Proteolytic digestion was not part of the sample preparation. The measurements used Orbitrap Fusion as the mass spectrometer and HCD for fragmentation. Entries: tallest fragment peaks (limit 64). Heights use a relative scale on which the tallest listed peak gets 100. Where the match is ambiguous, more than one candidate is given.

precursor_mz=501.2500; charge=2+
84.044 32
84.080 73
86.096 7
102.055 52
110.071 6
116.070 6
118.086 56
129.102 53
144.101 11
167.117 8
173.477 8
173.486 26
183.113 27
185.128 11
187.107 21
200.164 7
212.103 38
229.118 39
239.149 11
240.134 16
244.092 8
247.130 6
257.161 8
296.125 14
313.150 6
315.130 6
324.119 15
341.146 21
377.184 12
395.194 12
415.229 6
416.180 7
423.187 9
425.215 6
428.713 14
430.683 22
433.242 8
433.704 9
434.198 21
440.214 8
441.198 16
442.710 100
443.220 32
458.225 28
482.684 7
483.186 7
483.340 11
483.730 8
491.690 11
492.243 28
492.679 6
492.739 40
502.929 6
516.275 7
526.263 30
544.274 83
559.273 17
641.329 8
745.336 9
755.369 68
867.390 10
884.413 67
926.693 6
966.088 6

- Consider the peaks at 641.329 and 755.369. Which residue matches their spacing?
  Between the peaks lies a gap of 114.040, matching asparagine (N), for which the residue mass is 114.043.

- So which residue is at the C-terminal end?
  Valine, written V.

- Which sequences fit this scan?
  KQGETPNEV - near certain

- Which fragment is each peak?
  118.086 [y(1) +V]; 247.130 [y(2) +E]; 458.225 [y(4) +PN]; 559.273 [y(5) +T]; 745.336 [y(7) +GE]; 257.161 [b(2) +KQ]; 544.274 [b(5) +GET]; 641.329 [b(6) +P]; 755.369 [b(7) +N]; 884.413 [b(8) +E]; 442.710 [b(8)^2]; 229.118 [y(2)-H2O]; 440.214 [y(4)-H2O]; 441.198 [y(4)-NH3]; 239.149 [b(2)-H2O]; 240.134 [b(2)-NH3]; 425.215 [b(4)-H2O]; 526.263 [b(5)-H2O]; 867.390 [b(8)-NH3]; 433.704 [b(8)-H2O^2]; 434.198 [b(8)-NH3^2]; 516.275 [a(5)]; 492.243 [precursor-H2O^2]; 492.739 [precursor-NH3^2]; 212.103 [internal-PN]; 244.092 [internal-NE]; 313.150 [internal-TPN]; 315.130 [internal-QGE]; 341.146 [internal-PNE]; 416.180 [internal-QGET]; 84.044 [imm E-H2O]; 84.080 [imm K-NH3]; 102.055 [imm E]